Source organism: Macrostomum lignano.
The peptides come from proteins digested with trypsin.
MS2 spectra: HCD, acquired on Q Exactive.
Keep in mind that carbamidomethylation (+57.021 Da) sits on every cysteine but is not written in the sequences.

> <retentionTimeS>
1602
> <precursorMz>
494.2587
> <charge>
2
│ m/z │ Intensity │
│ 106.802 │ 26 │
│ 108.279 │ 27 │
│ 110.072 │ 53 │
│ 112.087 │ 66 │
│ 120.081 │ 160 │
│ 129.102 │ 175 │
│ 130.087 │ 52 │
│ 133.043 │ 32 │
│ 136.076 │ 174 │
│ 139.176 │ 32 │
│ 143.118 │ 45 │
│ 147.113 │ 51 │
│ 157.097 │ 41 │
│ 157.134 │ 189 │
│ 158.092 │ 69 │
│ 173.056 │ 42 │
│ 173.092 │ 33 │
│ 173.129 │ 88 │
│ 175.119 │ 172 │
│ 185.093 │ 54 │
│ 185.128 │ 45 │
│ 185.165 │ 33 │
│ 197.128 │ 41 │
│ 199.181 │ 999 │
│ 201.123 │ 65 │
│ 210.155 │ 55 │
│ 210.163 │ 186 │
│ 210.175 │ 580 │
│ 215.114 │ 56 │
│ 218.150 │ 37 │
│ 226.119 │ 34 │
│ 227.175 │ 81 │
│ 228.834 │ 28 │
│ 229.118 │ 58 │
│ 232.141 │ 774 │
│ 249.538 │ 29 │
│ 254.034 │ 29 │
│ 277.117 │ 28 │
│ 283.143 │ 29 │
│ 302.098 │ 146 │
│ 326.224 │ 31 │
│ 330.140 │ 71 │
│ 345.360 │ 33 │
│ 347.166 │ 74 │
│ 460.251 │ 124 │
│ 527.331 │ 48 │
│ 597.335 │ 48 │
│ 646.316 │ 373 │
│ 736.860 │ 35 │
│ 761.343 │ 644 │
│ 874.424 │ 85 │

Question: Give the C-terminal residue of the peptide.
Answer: Arginine, i.e. R.

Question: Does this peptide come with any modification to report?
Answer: No modifications to list.

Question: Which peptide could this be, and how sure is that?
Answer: LIDGEIDGR, very high

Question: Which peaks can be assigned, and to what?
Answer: 112.087 is imm(R-NH3); 158.092 is y1-NH3+; 173.056 is int(DG); 175.119 is y1+; 199.181 is a2+; 201.123 is int(ID-CO); 215.114 is y2-NH3+; 227.175 is b2+; 229.118 is int(ID); 232.141 is y2+; 302.098 is int(DGE); 330.140 is y3-NH3+; 347.166 is y3+; 460.251 is y4+; 646.316 is y6+; 761.343 is y7+; 874.424 is y8+

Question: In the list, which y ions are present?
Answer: y1, y2, y3, y4, y6, y7 and y8.

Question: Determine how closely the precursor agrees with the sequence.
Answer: From the calculated m/z, 494.2589, an error of -0.4 ppm follows.

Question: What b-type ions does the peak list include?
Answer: b2.